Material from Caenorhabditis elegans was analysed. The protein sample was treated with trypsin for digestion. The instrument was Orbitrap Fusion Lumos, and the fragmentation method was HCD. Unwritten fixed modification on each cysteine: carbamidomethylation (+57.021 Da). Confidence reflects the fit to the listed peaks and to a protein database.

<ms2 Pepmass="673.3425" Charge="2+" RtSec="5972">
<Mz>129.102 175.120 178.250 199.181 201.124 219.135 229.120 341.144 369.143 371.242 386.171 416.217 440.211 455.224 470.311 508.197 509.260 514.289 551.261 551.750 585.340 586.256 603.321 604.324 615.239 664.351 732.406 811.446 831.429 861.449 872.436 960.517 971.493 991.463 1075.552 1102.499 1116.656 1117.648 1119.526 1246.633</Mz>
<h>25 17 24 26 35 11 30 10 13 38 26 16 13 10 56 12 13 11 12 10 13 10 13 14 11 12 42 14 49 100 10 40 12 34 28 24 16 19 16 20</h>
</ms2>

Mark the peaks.
175.120 → y1+
371.242 → y3+
470.311 → y4+
585.340 → y5+
732.406 → y6+
861.449 → y7+
960.517 → y8+
1075.552 → y9+
386.171 → b4+
369.143 → b4-NH3+
129.102 → a2+
201.124 → internal VE-CO
229.120 → internal VE

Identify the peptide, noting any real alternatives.
- VGNDVEFDVPVR	99%

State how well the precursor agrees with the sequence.
Calc. m/z 673.3410, error +2.3 ppm.

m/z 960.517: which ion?
m/z 960.517: y8+, the last 8 residues (VEFDVPVR), charge 1+.